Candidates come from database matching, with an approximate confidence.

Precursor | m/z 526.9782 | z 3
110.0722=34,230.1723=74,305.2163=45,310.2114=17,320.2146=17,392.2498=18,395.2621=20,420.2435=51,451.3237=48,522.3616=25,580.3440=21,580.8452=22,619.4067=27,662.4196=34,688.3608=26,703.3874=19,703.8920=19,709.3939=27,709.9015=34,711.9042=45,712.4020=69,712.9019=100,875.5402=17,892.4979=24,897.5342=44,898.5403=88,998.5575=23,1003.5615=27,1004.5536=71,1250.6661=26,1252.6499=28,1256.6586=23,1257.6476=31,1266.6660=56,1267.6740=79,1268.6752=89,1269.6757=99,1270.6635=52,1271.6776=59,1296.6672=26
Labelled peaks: y(1) 451.3237, y(2) 522.3616, y(3) 619.4067, y(3)^2 310.2114, y(8)^2 580.3440, b(1) 420.2435, b(3)-17 688.3608, a(1) 392.2498, intact tag 305.2163, y(8)^2 13C 580.8452
Possible sequences: {"(tmtpro)-DERPTGPAK(tmtpro)": "90%"}
PTMs: a TMTpro tag on the N-terminus and a TMTpro tag on K9
Calculated monoisotopic mass: 1577.9023 Da
Mass error: +6.7 ppm
Explained intensity: 18%
Backbone bonds with an ion: 4 of 8
Species: Mus musculus
Measured neutral mass: 1577.913 Da

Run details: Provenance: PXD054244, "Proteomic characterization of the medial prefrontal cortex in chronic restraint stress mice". Sample organism: Mus musculus. Conditions of this sample: material: medial prefrontal cortex. Proteolytic enzyme: trypsin. What were the spectra measured on? Orbitrap Fusion Lumos.